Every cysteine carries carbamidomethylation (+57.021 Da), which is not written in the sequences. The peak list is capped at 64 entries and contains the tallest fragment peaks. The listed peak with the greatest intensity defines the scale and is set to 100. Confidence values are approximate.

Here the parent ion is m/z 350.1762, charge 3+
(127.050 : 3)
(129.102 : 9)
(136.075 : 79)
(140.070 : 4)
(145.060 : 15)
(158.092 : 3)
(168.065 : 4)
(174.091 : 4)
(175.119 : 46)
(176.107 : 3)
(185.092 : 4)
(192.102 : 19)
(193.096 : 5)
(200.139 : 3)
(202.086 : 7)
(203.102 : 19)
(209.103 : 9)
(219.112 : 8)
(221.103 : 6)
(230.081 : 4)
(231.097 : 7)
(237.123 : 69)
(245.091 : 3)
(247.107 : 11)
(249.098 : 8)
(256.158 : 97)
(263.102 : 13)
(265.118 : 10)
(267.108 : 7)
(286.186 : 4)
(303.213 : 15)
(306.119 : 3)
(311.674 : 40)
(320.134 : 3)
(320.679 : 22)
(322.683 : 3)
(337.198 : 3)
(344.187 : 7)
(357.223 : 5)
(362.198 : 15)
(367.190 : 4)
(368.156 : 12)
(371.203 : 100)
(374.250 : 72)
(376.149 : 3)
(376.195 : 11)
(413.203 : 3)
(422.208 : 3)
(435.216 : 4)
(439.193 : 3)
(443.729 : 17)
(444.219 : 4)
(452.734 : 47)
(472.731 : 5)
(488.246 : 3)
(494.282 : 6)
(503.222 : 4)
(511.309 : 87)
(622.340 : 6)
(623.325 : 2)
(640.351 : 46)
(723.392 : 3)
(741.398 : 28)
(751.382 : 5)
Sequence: [+43.0058]-TYTEHAKR
Certainty: 99%
PTMs: carbamylation on the N-terminus; Calculated monoisotopic mass: 1047.5098 Da; Error: -2.8 ppm; Bond coverage: 7 of 7; Species: Homo sapiens; Precursor neutral mass: 1047.507 Da; Order not fixed by the main ion series: none
Fragment ions: 175.12: y1+; 303.21: y2+; 374.25: y3+; 511.31: y4+; 256.16: y4++; 640.35: y5+; 320.68: y5++; 741.40: y6+; 371.20: y6++; 452.73: y7++; 145.06: b1+; 158.09: y1-NH3+; 286.19: y2-NH3+; 357.22: y3-NH3+; 494.28: y4-NH3+; 622.34: y5-H2O+; 623.33: y5-NH3+; 311.67: y5-H2O++; 723.39: y6-H2O+; 362.20: y6-H2O++; 443.73: y7-H2O++; 444.22: y7-NH3++; 200.14: internal AK; 203.10: internal TE-CO; 209.10: internal HA; 231.10: internal TE; 237.12: internal YT-CO; 247.11: internal YT-H2O; 249.10: internal EH-H2O; 265.12: internal YT; 267.11: internal EH; 337.20: internal HAK; 368.16: internal TEH; 439.19: internal TEHA; 136.08: immonium Y

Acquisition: Source species: Homo sapiens. Experimental condition: clinical group: histologically normal; time: fetal; material: gut; extract: basic reversed-phase peptide fractionation; method: basic reversed-phase fractionation, LTQ Orbitrap Elite; fraction: 07. Fragmentation used: HCD.